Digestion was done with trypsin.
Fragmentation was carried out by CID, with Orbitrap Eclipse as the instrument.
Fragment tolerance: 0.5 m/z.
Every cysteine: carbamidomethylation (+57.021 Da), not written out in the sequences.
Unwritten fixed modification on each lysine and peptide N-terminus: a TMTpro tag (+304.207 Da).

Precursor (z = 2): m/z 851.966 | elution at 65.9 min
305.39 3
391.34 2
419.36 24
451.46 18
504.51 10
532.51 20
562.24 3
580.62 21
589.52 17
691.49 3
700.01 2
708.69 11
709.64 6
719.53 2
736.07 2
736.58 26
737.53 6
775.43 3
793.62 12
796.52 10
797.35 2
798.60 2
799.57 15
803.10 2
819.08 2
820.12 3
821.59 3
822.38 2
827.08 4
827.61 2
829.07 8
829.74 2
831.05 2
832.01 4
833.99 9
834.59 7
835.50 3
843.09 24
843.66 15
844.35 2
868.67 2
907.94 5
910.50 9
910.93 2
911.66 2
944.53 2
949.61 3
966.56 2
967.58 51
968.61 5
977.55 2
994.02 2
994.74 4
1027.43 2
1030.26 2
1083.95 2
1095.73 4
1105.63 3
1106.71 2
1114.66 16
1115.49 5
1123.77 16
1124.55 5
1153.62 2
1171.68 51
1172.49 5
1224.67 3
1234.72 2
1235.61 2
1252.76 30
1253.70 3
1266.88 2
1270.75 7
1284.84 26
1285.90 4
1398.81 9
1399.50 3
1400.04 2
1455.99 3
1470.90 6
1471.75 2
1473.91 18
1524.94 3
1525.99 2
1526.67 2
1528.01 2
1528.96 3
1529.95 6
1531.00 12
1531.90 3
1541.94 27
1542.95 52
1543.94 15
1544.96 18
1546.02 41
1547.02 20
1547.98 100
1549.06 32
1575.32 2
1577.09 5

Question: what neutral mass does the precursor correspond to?
The calculation (m/z − 1.00728) × 2 returns 1701.917 Da.

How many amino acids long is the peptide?
Residue count: 11.

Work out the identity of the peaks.
451.46	y1 +K
580.62	y2 +E
796.52	y4 +SE
910.50	y6 +GG
967.58	y7 +G
1114.66	y8 +F
1171.68	y9 +G
1284.84	y10 +L
419.36	b1 +N
532.51	b2 +L
589.52	b3 +G
736.58	b4 +F
793.62	b5 +G
994.74	b8 +GGS
1123.77	b9 +E
1252.76	b10 +E
691.49	y3-H2O
949.61	y7-H2O
719.53	b4-NH3
1105.63	b9-H2O
1234.72	b10-H2O
391.34	a1
504.51	a2
708.69	a4
1095.73	a9
843.09	precursor-H2O++
737.53	b4 M+1
797.35	y4 M+1
968.61	y7 M+1
1115.49	y8 M+1
1172.49	y9 M+1
1253.70	b10 M+1
1285.90	y10 M+1

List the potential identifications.
  NLGFGGGSEEK (firm, 99%)

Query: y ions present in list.
y1, y2, y4, y6, y7, y8, y9 and y10.

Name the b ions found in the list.
b1, b2, b3, b4, b5, b8, b9 and b10.

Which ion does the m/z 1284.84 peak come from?
At m/z 1284.84: y10, corresponding to the last 10 residues (LGFGGGSEEK), charge 1+.